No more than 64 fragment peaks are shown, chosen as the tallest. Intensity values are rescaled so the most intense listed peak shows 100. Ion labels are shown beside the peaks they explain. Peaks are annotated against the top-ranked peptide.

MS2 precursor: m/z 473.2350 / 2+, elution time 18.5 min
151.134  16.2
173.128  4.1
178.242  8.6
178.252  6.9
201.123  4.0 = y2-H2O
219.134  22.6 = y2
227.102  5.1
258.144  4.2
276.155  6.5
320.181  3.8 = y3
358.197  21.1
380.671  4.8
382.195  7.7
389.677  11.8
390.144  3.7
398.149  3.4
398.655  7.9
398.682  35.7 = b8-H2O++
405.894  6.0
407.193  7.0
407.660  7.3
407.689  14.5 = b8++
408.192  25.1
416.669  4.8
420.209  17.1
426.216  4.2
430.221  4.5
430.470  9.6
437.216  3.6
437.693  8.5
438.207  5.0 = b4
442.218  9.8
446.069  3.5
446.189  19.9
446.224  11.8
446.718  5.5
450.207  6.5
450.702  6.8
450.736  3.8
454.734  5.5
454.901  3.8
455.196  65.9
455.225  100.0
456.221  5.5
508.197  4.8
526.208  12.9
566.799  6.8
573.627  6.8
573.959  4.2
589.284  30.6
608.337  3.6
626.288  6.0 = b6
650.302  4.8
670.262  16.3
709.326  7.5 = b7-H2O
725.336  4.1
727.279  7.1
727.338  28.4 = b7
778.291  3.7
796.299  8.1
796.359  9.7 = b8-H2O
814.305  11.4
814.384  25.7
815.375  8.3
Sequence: NHVSSTTSL
Reliability: 0.99
Modified residues: none
Chemical formula: C38H64N12O16
Error: -0.9 ppm
Share of listed intensity explained: 18%
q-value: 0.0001
Protein match: Atlastin-2 (ATL2, Q8NHH9)
Measured neutral mass: 944.455 Da
Order not shown by the fragments: N1-S4, S5-T6
Apparently also in the isolation window: EHMQGSGSL [z=2] - 276.155 is y3, 398.149 is b3, 420.209 is y5, 526.208 is b4, 670.262 is b6, 727.279 is b7

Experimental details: Organism of origin: Homo sapiens. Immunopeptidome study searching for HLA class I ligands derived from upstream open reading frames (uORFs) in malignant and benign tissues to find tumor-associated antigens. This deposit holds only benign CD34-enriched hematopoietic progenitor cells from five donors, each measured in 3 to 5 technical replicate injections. Experimental condition: material: CD34-enriched hematopoietic progenitor cells from mobilized blood; clinical group: benign (no hematological malignancy); extract: HLA class I peptides (W6/32 immunoaffinity); method: nano-LC-MS/MS, Orbitrap Fusion Lumos, CID, positive. Proteolytic digestion was not part of the sample preparation. Peptides were fragmented with CID.